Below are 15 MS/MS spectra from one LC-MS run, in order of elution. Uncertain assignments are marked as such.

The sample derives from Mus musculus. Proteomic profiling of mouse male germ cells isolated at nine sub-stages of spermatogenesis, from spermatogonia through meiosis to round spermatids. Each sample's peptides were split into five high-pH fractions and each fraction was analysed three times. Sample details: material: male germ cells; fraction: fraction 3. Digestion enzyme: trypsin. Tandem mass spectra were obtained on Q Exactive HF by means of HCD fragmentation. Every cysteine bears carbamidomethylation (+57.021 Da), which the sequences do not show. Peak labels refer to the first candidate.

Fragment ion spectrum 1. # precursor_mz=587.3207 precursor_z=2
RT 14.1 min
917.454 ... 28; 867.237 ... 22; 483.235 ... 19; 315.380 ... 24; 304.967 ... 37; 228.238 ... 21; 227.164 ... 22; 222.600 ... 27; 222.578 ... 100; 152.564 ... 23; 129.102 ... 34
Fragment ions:
917.45,y9
Match: KKPATDGMAVR (60%)

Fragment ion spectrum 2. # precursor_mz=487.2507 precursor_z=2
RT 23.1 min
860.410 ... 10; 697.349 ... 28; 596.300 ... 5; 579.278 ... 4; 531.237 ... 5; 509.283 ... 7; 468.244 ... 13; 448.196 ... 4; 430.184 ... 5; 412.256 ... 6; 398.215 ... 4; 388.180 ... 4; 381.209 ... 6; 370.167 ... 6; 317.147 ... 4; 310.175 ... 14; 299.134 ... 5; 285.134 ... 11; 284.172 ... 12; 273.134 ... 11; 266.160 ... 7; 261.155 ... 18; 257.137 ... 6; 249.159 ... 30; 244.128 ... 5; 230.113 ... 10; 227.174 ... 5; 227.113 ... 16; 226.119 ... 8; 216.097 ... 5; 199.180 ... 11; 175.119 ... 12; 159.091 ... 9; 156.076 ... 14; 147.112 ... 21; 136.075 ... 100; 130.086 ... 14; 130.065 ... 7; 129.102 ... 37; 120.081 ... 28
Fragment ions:
129.10,y1-H2O
130.09,y1-NH3
136.08,immonium Y
147.11,y1
216.10,internal-QS
230.11,internal-TQ
249.16,a2
299.13,internal-TQS-H2O
310.18,y2
317.15,internal-TQS
381.21,y3
388.18,internal-TQSA
468.24,y4
579.28,y5-NH3
596.30,y5
697.35,y6
860.41,y7
Match: LYTQSAYK (99%)
PTMs: none; Formula: C45H68N10O14; Calculated monoisotopic mass: 972.4916 Da; Mass error: -4.9 ppm; Share of listed intensity explained: 59%; Cleavages seen: 7 of 7

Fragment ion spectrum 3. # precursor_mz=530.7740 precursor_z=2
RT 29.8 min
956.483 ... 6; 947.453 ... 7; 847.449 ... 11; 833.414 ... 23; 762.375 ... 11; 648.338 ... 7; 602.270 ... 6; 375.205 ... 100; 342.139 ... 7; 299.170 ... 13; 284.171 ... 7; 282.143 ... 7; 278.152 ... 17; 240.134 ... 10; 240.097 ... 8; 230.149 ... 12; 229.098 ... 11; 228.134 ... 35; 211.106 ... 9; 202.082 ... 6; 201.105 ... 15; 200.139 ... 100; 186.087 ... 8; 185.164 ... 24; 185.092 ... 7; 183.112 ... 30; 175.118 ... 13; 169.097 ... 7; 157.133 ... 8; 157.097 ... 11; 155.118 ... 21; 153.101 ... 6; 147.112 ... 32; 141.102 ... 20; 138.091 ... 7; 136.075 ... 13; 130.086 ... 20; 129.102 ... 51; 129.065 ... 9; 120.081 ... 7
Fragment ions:
129.10,y1-H2O
130.09,y1-NH3
147.11,y1
186.09,internal-AN
200.14,a2
201.11,internal-PM-CO
202.08,internal-NS
211.11,b2-NH3
228.13,b2
229.10,internal-PM
278.15,y2
282.14,b3-NH3
299.17,b3
375.21,y3
648.34,y6
762.38,y7
833.41,y8
Match: NLANSSVPMK (99%)
PTMs: none; Formula: C44H77N13O15S; Calculated monoisotopic mass: 1059.5383 Da; Mass error: -4.6 ppm; Share of listed intensity explained: 64%; Cleavages seen: 6 of 9

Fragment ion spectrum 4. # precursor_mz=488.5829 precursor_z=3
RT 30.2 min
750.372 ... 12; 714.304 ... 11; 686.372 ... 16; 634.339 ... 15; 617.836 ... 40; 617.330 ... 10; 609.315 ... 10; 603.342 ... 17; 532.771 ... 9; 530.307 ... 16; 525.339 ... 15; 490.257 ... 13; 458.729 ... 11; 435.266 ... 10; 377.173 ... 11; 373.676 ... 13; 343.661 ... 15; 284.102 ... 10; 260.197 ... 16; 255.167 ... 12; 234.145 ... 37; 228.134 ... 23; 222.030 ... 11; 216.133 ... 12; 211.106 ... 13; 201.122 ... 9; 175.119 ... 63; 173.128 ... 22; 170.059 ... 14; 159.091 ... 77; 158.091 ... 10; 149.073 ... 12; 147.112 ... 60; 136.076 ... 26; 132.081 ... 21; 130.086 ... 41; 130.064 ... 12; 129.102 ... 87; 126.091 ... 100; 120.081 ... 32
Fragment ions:
129.10,y1-H2O
130.09,y1-NH3
147.11,y1
159.09,immonium W
201.12,y4-NH3++
260.20,y2
284.10,b2-NH3
532.77,y10++
634.34,y6
714.30,b6-NH3
Match: WNVHGHVSEASIK (90%)
PTMs: none; Formula: C65H98N20O19; Calculated monoisotopic mass: 1462.7317 Da; Mass error: -3.3 ppm; Share of listed intensity explained: 35%; Cleavages seen: 4 of 12

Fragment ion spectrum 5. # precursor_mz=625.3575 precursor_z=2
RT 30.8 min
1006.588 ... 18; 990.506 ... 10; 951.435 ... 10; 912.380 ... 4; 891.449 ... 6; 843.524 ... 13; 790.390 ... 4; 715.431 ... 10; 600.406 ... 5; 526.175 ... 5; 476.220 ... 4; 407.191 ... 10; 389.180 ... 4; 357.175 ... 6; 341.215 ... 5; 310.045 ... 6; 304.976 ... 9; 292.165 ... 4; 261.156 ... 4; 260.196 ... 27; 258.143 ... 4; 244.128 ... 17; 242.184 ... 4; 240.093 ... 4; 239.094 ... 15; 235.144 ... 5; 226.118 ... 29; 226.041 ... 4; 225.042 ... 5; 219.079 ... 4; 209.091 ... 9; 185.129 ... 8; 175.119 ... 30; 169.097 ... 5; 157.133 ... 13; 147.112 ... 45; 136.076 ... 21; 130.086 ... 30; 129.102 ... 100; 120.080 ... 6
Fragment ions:
129.10,y1-H2O
130.09,y1-NH3
136.08,immonium Y
147.11,y1
226.12,b2-H2O
242.18,y2-H2O
244.13,b2
260.20,y2
292.17,internal-KY
341.22,internal-IQV
357.18,internal-DIQ
389.18,b3-H2O
407.19,b3
600.41,y5
715.43,y6
843.52,y7
891.45,b7
1006.59,y8
Match: DKYKDIQVLK (99%)
PTMs: none; Formula: C57H96N14O17; Calculated monoisotopic mass: 1248.7078 Da; Mass error: -5.9 ppm; Share of listed intensity explained: 68%; Cleavages seen: 7 of 9

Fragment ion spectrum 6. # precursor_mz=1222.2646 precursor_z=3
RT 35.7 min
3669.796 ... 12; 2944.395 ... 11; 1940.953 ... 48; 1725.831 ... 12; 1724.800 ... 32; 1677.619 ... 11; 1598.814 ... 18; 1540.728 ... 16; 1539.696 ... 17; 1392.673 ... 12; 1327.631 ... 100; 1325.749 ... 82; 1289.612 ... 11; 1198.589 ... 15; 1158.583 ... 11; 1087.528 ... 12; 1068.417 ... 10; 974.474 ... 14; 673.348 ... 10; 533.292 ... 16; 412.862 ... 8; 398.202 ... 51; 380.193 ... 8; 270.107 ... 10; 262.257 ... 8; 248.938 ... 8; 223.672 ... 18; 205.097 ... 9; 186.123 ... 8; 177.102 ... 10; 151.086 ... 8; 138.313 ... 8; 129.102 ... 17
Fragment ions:
129.10,y1-H2O
177.10,a2
186.12,internal-GK
205.10,b2
270.11,internal-PDG
398.20,internal-PTAQ
533.29,y4
673.35,b6
1087.53,y9
1158.58,y10
1198.59,b11
1289.61,y11
1327.63,b12
1539.70,b14
1598.81,y14
1940.95,y18
Match: GFQPSRPTAQQEPDGKPASSPVIMASQTTHKEEK (90%)
PTMs: none; Formula: C156H250N46O54S; Calculated monoisotopic mass: 3663.7951 Da; Mass error: -6.3 ppm; Share of listed intensity explained: 56%; Cleavages seen: 11 of 33

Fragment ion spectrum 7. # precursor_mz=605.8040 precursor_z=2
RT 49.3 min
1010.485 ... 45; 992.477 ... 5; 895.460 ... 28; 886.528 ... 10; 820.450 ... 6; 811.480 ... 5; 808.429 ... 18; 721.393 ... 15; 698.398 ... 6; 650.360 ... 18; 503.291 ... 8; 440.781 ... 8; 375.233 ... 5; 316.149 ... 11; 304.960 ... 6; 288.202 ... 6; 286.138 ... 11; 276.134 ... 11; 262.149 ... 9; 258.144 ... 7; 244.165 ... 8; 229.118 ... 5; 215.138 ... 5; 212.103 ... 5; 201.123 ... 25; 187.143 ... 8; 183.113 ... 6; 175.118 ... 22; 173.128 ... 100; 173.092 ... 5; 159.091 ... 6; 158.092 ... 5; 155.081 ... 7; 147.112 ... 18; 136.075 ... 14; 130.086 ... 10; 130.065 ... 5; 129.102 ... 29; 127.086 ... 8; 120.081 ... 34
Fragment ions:
120.08,immonium F
158.09,y1-NH3
173.13,a2
175.12,y1
183.11,b2-H2O
201.12,b2
229.12,internal-LD
262.15,y2
276.13,internal-FQ
316.15,b3
375.23,y3
503.29,y4
650.36,y5
721.39,y6
808.43,y7
895.46,y8
992.48,y9-H2O
1010.49,y9
Match: SLDSSAFQISR (99%)
PTMs: none; Formula: C51H83N15O19; Calculated monoisotopic mass: 1209.5990 Da; Mass error: -4.6 ppm; Share of listed intensity explained: 66%; Cleavages seen: 9 of 10

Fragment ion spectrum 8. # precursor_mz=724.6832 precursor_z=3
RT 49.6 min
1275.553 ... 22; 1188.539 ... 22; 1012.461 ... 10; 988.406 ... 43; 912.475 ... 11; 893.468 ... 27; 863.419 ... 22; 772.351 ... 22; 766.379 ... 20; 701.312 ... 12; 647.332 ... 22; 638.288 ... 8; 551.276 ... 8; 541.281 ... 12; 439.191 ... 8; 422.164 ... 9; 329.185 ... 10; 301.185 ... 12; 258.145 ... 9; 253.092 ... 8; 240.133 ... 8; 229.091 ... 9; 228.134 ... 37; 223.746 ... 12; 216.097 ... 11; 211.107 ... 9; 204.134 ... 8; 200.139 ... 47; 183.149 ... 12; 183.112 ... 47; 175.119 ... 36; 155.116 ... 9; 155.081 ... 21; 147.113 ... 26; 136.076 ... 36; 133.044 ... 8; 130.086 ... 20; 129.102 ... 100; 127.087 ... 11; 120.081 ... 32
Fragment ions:
133.04,immonium C(cam)
175.12,y1
200.14,a2
211.11,b2-NH3
228.13,b2
439.19,b4-NH3
541.28,y4
638.29,y11++
701.31,y5
766.38,b7-H2O
772.35,y6
1188.54,y10
Match: QVNNLTNLSSLSEACHTQR (90%)
PTMs: only the fixed ones; Formula: C87H146N30O33S; Calculated monoisotopic mass: 2171.0389 Da; Mass error: -5.1 ppm; Share of listed intensity explained: 29%; Cleavages seen: 7 of 18

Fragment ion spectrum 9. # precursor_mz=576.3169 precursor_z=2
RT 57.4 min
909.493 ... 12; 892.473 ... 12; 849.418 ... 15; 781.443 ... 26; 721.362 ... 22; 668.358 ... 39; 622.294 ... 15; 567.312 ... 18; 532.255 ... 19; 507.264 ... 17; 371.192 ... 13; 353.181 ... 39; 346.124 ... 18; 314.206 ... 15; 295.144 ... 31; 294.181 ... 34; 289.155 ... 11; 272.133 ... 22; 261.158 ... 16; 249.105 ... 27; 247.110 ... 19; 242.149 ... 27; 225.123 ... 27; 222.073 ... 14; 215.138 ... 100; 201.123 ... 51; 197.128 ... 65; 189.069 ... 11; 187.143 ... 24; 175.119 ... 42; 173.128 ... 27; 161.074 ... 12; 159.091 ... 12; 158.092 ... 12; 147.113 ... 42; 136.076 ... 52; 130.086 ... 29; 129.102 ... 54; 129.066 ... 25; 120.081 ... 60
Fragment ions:
120.08,immonium F
129.10,y1-H2O
130.09,y1-NH3
147.11,y1
215.14,a2
225.12,b2-H2O
294.18,y2
353.18,b3-H2O
371.19,b3
567.31,y5
668.36,y6
781.44,y7
892.47,y8-NH3
909.49,y8
Match: EIQITSSVFK (99%)
PTMs: none; Formula: C52H86N12O17; Calculated monoisotopic mass: 1150.6234 Da; Mass error: -3.6 ppm; Share of listed intensity explained: 45%; Cleavages seen: 6 of 9
Another precursor seems to contribute: GMLQVDFANR [z=2] - y1 175.12, b2 189.07, y4 507.26, y5 622.29, y6 721.36, y7 849.42

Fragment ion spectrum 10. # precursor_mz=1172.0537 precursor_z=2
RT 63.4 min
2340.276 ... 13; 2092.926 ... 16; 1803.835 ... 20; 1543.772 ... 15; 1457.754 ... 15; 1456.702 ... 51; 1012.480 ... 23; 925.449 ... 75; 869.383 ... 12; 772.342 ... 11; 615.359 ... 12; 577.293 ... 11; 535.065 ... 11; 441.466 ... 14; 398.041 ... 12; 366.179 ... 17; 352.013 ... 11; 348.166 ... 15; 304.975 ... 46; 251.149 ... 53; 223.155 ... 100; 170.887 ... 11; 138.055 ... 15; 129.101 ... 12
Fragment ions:
223.16,a2
251.15,b2
348.17,b3-H2O
366.18,b3
869.38,b8-H2O
925.45,y8
1012.48,y9
1456.70,y13
1543.77,y14
1803.84,y16
2092.93,y19
Match: HIDSSPYSPAYLSPPPESGWR (90%)
PTMs: none; Formula: C107H151N27O33; Calculated monoisotopic mass: 2342.0968 Da; Mass error: -1.7 ppm; Share of listed intensity explained: 67%; Cleavages seen: 7 of 20

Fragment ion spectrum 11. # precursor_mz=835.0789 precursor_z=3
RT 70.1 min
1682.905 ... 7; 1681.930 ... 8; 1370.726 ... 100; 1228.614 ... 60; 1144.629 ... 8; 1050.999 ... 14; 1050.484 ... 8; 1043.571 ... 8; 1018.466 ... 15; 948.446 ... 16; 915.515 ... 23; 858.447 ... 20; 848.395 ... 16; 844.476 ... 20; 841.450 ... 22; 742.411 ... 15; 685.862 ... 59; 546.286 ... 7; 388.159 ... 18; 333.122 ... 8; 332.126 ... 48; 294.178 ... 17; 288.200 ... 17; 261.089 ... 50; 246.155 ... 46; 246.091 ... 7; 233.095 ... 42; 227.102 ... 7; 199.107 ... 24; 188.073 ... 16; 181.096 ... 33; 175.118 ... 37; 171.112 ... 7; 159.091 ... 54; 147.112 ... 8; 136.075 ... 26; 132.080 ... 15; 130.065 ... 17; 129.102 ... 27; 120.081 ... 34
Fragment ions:
159.09,immonium W
171.11,internal-GI
175.12,y1
181.10,internal-PT-H2O
199.11,internal-PT
227.10,internal-PE
233.10,internal-TM
246.09,internal-NM
288.20,y2
333.12,internal-SNM
388.16,b3
546.29,y4
685.86,y12++
742.41,y13++
841.45,y15++
844.48,y7
915.52,y8
1043.57,y9
1144.63,y10
1370.73,y12
1681.93,y15
Match: WSNMATMPTLPETQAGIKEEIR (99%)
PTMs: none; Formula: C108H175N29O35S2; Calculated monoisotopic mass: 2502.2247 Da; Mass error: -3.9 ppm; Share of listed intensity explained: 53%; Cleavages seen: 11 of 21

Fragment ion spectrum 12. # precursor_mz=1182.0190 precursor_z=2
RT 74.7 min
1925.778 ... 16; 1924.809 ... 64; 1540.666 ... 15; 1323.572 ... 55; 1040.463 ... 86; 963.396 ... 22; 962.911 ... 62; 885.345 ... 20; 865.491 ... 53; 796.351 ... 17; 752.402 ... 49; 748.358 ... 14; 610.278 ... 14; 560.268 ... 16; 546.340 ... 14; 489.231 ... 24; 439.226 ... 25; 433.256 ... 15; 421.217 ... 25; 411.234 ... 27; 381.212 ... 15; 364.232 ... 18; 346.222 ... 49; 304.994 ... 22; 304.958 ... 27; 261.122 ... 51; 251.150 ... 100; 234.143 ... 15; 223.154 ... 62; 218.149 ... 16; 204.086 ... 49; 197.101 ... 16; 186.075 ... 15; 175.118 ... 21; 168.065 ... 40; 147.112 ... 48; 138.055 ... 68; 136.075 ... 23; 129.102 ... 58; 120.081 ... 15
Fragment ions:
120.08,immonium F
129.10,y1-H2O
147.11,y1
234.14,y2
381.21,y3
411.23,a4
421.22,b4-H2O
439.23,b4
610.28,y5
748.36,b7
796.35,y7
962.91,y17++
1040.46,y9
1323.57,b12
1924.81,y17
Match: TISHPPDMSGWNPFGEDNFSK (90%)
PTMs: none; Formula: C105H147N27O34S; Calculated monoisotopic mass: 2362.0324 Da; Mass error: -3.8 ppm; Share of listed intensity explained: 40%; Cleavages seen: 8 of 20

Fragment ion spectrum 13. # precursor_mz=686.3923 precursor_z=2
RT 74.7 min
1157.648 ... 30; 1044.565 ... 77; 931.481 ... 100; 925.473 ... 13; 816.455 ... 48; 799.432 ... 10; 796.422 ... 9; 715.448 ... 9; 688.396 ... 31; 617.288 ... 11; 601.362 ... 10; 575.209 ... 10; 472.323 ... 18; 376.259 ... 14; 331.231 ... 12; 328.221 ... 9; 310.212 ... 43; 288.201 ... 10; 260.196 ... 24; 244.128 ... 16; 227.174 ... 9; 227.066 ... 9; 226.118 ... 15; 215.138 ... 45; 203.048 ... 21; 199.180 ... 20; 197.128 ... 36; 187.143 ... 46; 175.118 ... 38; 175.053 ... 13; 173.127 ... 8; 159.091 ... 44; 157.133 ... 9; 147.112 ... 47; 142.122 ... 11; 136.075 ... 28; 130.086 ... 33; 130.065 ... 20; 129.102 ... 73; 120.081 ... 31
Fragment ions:
175.12,y1
187.14,a2
197.13,b2-H2O
199.18,internal-IL-CO
215.14,b2
227.17,internal-IL
288.20,y2
310.21,b3-H2O
328.22,b3
472.32,y4
601.36,y5
688.40,y6
799.43,y7-NH3
816.46,y7
931.48,y8
1044.57,y9
1157.65,y10
Match: LTILDQSEALIR (99%)
PTMs: none; Formula: C60H106N16O20; Calculated monoisotopic mass: 1370.7769 Da; Mass error: -5.0 ppm; Share of listed intensity explained: 55%; Cleavages seen: 9 of 11

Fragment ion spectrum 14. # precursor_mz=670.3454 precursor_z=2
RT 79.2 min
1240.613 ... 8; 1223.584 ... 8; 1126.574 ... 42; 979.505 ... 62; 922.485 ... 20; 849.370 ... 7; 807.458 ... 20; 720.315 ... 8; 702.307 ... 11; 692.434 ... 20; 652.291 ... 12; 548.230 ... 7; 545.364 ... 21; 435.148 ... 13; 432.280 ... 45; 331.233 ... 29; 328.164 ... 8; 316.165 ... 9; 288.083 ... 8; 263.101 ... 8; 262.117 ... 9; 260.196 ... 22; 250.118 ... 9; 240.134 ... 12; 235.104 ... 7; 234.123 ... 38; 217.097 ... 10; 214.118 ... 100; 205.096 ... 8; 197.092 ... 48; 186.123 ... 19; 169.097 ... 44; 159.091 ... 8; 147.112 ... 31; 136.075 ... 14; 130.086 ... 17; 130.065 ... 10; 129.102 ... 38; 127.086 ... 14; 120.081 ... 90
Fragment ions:
120.08,immonium F
129.10,y1-H2O
130.09,y1-NH3
147.11,y1
186.12,a2
197.09,b2-NH3
205.10,internal-FG
214.12,b2
234.12,internal-NF-CO
260.20,y2
262.12,internal-NF
263.10,internal-DF
288.08,internal-GDD
331.23,y3
432.28,y4
435.15,internal-FGDD
545.36,y5
692.43,y6
807.46,y7
922.49,y8
979.51,y9
1126.57,y10
1223.58,y11-NH3
1240.61,y11
Match: VNFGDDFLTALK (99%)
PTMs: none; Formula: C62H94N14O19; Calculated monoisotopic mass: 1338.6820 Da; Mass error: -4.3 ppm; Share of listed intensity explained: 79%; Cleavages seen: 11 of 11

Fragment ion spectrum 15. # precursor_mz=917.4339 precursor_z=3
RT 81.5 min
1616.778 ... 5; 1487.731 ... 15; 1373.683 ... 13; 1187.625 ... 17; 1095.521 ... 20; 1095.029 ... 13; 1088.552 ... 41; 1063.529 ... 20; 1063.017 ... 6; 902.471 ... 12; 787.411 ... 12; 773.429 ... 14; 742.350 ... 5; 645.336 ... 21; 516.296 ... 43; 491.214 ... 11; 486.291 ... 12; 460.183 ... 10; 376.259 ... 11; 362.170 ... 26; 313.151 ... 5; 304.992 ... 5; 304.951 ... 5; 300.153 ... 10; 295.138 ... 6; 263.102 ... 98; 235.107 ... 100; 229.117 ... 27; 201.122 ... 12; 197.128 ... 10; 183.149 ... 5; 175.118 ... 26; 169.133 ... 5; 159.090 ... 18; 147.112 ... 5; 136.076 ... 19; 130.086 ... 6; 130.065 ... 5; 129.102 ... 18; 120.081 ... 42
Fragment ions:
120.08,immonium F
159.09,immonium W
175.12,y1
201.12,internal-VE-CO
229.12,internal-VE
235.11,a2
263.10,b2
295.14,internal-PSQ-H2O
300.15,internal-VEA
313.15,internal-PSQ
362.17,b3
460.18,internal-PSQM[Oxidation]
491.21,b4
516.30,y4
645.34,y5
773.43,y6
902.47,y7
1088.55,y8
1095.03,y17++
1095.52,y17++ iso1
1187.63,y9
1373.68,y10
1487.73,y11
1616.78,y12
Match: DFVEAPSQM[Oxidation]LENWVWEKEPLMR (99%)
PTMs: oxidation on M9; Formula: C124H184N30O37S2; Calculated monoisotopic mass: 2749.2880 Da; Mass error: -3.0 ppm; Share of listed intensity explained: 80%; Cleavages seen: 14 of 21